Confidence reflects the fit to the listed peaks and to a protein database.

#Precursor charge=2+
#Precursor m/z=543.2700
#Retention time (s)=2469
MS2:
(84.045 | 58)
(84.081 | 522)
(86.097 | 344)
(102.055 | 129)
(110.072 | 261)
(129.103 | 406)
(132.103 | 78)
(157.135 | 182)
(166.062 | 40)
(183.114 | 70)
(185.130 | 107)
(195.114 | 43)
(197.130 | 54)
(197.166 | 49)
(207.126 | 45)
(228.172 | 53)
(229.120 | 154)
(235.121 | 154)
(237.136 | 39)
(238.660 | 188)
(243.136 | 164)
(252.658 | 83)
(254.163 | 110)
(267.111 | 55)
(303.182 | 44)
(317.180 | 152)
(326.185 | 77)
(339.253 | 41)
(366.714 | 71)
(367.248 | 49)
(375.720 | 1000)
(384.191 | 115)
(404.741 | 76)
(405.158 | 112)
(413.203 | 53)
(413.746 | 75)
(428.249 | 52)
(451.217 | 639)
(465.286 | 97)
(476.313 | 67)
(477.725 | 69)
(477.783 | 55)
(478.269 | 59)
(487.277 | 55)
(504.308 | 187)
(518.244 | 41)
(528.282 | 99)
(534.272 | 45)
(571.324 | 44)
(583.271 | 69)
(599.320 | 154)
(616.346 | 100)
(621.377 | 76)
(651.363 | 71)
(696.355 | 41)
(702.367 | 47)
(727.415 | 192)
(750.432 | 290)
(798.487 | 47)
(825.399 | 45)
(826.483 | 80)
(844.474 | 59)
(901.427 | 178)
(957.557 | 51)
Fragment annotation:
84.08  imm(K-17)
86.10  imm(L/I)
110.07  imm(H)
243.14  y2-18
102.06  imm(E)
132.10  y1
183.11  b2-17
583.27  b5
477.73  b8(2+)
84.05  imm(E-18)
413.20  b7(2+)
534.27  p-18(2+)
825.40  b7
696.36  b6
Ranked matches:
1. KAMDHIEEL, 98%
Modified residues: none; Calculated mass: 1084.5223 Da; Error: +2.9 ppm; Share of listed intensity explained: 24%; Backbone bonds with an ion: 4 of 8; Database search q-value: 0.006; Taxon: Homo sapiens; Precursor neutral mass: 1084.525 Da
Likely interfering peptide: KLIEHPHVL, 2+, precursor 543.33. Ions: y4 465.29, b5 621.38, y7 844.47, y8 957.56

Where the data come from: Sample: Homo sapiens. Conditions of this sample: run type: fraction series; strain: SK-N-MC expressing HLA-A*02:01; material: cells; health: Ewing sarcoma; treatment: interferon gamma; dose: 100 IU/mL; time: 24 h; extract: HLA class I peptides (bb7.2 immunoprecipitation); fraction: 7. No protease step here; the peptides were measured undigested. MS2 spectra: HCD, acquired on Orbitrap Fusion.